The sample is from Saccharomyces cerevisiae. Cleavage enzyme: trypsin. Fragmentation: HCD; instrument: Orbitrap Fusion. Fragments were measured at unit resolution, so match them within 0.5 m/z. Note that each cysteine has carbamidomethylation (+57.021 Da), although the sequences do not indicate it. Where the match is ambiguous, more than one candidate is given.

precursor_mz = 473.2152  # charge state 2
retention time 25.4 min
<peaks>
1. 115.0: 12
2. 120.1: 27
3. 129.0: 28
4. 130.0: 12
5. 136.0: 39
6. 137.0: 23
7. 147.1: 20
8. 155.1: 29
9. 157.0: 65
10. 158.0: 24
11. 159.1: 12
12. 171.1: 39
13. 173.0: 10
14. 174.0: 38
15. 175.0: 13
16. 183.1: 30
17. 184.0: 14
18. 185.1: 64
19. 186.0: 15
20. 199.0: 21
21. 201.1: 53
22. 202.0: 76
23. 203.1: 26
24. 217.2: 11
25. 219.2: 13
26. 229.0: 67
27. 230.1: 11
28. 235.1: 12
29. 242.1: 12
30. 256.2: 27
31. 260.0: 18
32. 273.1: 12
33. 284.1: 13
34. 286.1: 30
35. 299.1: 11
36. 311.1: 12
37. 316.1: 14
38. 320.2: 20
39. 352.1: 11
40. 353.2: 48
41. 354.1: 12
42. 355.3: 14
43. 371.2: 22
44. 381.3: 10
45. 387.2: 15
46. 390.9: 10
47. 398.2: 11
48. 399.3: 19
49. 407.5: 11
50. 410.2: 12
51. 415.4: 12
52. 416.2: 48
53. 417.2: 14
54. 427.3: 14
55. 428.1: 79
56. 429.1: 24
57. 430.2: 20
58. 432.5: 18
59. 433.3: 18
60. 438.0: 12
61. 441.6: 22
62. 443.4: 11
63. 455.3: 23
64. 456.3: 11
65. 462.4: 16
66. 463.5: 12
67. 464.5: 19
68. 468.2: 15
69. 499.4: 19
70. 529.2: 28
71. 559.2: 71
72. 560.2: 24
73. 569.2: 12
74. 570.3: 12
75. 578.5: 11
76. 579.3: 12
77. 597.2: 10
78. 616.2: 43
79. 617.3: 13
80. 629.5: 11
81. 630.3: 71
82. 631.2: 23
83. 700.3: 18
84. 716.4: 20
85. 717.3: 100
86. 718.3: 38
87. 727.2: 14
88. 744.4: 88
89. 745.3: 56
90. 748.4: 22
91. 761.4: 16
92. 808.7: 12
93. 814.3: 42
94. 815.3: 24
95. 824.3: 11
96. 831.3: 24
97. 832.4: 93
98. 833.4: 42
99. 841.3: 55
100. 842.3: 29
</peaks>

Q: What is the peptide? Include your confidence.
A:
1. NSNAMGWR(+10.01) (confident, 99%)

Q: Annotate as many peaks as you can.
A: 185.1 is y1 +R(+10.01) | 371.2 is y2 +W | 428.1 is y3 +G | 559.2 is y4 +M | 630.3 is y5 +A | 744.4 is y6 +N | 831.3 is y7 +S | 416.2 is y7(2+) | 202.0 is b2 +NS | 316.1 is b3 +N | 387.2 is b4 +A | 761.4 is b7 +MGW | 353.2 is y2-H2O | 410.2 is y3-H2O | 727.2 is y6-NH3 | 299.1 is b3-NH3 | 174.0 is a2 | 159.1 is Imm-W | 429.1 is y3 iso1 | 560.2 is y4 iso1 | 631.2 is y5 iso1 | 745.3 is y6 iso1